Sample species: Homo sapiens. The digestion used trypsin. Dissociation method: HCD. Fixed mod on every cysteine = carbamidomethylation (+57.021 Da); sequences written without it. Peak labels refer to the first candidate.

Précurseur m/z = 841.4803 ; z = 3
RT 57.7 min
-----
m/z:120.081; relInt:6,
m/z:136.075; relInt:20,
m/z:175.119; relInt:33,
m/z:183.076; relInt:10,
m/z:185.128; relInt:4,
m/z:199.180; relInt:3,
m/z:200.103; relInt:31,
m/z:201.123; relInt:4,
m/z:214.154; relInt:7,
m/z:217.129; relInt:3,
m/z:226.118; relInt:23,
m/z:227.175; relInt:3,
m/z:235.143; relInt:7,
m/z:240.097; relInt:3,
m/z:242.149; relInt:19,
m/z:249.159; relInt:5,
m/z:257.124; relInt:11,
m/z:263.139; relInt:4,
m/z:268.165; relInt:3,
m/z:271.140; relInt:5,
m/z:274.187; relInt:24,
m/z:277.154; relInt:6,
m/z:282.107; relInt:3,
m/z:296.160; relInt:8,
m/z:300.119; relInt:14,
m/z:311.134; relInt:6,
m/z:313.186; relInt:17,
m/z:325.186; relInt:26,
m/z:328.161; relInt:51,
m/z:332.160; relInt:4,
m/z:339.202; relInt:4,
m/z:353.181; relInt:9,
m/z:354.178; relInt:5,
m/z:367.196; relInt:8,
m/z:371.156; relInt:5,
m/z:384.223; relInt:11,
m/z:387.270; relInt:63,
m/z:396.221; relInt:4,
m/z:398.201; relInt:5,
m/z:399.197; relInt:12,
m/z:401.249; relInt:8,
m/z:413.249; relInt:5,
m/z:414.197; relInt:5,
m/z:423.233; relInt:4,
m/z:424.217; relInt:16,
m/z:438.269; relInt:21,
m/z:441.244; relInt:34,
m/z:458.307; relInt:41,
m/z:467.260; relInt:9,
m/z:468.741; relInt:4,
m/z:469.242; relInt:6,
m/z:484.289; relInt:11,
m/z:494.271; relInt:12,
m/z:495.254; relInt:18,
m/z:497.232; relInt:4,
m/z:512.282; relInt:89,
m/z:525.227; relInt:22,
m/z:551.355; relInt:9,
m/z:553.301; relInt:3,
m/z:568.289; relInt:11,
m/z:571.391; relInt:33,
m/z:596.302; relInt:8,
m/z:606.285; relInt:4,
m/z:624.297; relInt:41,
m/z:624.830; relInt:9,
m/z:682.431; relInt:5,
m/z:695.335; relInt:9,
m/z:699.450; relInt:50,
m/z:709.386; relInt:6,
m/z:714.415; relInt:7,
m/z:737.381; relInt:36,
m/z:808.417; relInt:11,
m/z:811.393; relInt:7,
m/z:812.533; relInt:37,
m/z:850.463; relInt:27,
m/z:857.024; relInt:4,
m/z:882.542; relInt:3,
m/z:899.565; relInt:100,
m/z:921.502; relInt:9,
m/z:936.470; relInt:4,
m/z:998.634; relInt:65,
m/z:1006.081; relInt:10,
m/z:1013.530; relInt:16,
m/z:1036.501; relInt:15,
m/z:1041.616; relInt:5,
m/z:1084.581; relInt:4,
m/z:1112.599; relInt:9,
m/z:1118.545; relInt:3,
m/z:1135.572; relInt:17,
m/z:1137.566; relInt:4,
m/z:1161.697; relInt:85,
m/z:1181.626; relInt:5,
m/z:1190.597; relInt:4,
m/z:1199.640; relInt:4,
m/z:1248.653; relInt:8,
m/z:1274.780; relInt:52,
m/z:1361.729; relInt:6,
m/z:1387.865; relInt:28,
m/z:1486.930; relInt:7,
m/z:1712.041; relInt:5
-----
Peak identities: 175.119 y1 +R, 274.187 y2 +V, 387.270 y3 +L, 458.307 y4 +A, 571.391 y5 +L, 699.450 y6 +Q, 812.533 y7 +L, 899.565 y8 +S, 998.634 y9 +V, 1161.697 y10 +Y, 1274.780 y11 +L, 1387.865 y12 +I, 1486.930 y13 +V, 1712.041 y15 +PQ, 1006.081 y18^2 +PSD, 200.103 b2 +AQ, 328.161 b3 +Q, 441.244 b4 +L, 512.282 b5 +A, 811.393 b8 +PSD, 1036.501 b10 +PQ, 1135.572 b11 +V, 1248.653 b12 +I, 1361.729 b13 +L, 882.542 y8-NH3, 183.076 b2-NH3, 311.134 b3-NH3, 423.233 b4-H2O, 424.217 b4-NH3, 494.271 b5-H2O, 495.254 b5-NH3, 1118.545 b11-NH3, 413.249 a4, 484.289 a5, 185.128 internal LA, 199.180 internal IL-CO, 201.123 internal SL, 214.154 internal QL-CO, 226.118 internal PQ, 227.175 internal IL, 235.143 internal YV-CO, 242.149 internal QL, 249.159 internal LY-CO, 257.124 internal QQ, 263.139 internal YV, 277.154 internal LY, 282.107 internal PSD-H2O, 300.119 internal PSD, 313.186 internal QLA, 325.186 internal PQV, 371.156 internal APSD, 438.269 internal PQVI, 525.227 internal PSDPQ, 551.355 internal PQVIL, 624.297 internal PSDPQV, 714.415 internal PQVILY, 136.075 imm. Y
Possible peptides:
#1 AQQLAPSDPQVILYVSLQLALVR	0.99
Modified residues: none; Formula: C115H192N30O33; Theoretical neutral mass: 2521.4268 Da; Error: -3.1 ppm; Bonds covered: 18 of 22; Organism: Homo sapiens; Neutral mass: 2521.419 Da